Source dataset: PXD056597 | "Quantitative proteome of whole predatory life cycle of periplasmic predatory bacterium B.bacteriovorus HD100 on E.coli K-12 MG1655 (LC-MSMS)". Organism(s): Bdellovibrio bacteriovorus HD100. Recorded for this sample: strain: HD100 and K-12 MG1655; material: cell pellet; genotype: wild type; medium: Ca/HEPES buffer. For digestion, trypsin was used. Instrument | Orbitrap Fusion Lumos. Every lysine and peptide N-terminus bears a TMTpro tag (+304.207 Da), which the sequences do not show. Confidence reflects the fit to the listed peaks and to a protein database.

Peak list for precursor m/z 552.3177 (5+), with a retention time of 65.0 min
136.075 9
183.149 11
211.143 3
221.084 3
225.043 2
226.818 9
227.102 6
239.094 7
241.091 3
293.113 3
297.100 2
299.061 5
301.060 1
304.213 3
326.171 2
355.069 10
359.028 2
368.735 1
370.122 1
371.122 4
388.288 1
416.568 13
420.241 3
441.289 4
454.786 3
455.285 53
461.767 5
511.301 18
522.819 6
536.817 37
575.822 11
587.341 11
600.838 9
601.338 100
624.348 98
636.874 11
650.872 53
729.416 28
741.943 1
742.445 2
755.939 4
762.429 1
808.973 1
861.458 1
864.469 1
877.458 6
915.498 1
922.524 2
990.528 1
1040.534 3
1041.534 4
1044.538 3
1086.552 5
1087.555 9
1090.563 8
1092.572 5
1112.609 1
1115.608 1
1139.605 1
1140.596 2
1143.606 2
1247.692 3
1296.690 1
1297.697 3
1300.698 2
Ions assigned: {"136.075": "Imm-Y", "183.149": "internal PL-CO", "211.143": "internal PL", "227.102": "internal PE", "293.113": "internal YE", "304.213": "y2 2+", "326.171": "internal EVP", "368.735": "y3 2+", "416.568": "y8 3+", "420.241": "b1", "455.285": "b3 2+", "461.767": "y5 2+", "511.301": "y6 2+", "536.817": "b4 2+", "575.822": "y7 2+", "601.338": "b5 2+", "624.348": "y8 2+", "650.872": "b6 2+", "729.416": "y10 2+", "755.939": "b8 2+", "922.524": "y5", "1247.692": "y8"}
Proposed sequence: DGKYEVPLPEVGEEKR
Confidence: very high, 99%
Alternatives: n/a
Modifications: only the fixed ones
Formula: C105[13C]21H204N24[15N]6O37
Calculated mass: 2756.5530 Da
Explained intensity: 74%
Cleavages seen: 11 of 15
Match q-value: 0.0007
Source protein: 2-methylcitrate dehydratase (Bd2500, Q6MKA6)
Residues: 261-276
Measured neutral mass: 2756.552 Da